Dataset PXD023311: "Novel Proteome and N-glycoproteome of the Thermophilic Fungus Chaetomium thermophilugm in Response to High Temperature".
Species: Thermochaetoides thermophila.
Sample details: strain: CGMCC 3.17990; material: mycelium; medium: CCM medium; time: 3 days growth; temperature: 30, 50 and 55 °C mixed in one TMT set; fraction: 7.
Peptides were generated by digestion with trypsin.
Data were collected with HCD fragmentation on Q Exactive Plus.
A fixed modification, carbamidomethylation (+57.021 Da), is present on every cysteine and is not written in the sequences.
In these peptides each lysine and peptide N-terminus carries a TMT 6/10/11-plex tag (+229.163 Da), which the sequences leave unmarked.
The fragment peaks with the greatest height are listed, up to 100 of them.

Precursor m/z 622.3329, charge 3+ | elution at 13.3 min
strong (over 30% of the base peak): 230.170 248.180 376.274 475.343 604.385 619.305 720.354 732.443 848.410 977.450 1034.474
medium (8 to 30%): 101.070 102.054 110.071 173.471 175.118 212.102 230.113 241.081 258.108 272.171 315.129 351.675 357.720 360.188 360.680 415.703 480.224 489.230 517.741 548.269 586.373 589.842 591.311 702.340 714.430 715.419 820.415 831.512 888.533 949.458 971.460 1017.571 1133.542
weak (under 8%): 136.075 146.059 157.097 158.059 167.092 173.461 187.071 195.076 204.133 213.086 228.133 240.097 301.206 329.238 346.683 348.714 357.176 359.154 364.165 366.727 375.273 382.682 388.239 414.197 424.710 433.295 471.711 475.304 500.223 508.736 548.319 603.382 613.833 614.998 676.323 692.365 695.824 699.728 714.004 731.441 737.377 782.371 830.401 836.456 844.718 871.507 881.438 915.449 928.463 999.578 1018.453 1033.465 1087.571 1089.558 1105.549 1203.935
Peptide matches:
1. ASCATQEGVQEVK [confident]
Calculated monoisotopic mass: 1863.9766 Da
Mass error: +0.1 ppm
Matched intensity: 69%
Cleavages seen: 12 of 12
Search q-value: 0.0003
Protein: Nucleolar GTP-binding protein 1 (NOG1, G0S8F1)
Residues: 319-331
Precursor neutral mass: 1863.977 Da
Annotated peaks:
101.070  imm(Q)
102.054  imm(E)
157.097  int. GV
187.071  int. EG
212.102  int. TQ-H2O
228.133  int. VQ
230.113  int. TQ
230.170  whole tag
240.097  int. QE-H2O
258.108  int. QE
301.206  b1
315.129  int. QEG
357.176  int. VQE
357.720  y4-H2O++
359.154  int. TQE
366.727  y4++
376.274  y1
388.239  b2
414.197  int. QEGV
475.343  y2
548.269  b3
586.373  y3-H2O
591.311  a4
604.385  y3
619.305  b4
702.340  b5-H2O
714.430  y4-H2O
715.419  y4-NH3
720.354  b5
732.443  y4
820.415  a6
830.401  b6-H2O
831.512  y5
848.410  b6
871.507  y6-NH3
888.533  y6
949.458  a7
977.450  b7
1017.571  y7
1034.474  b8
1105.549  a9
1133.542  b9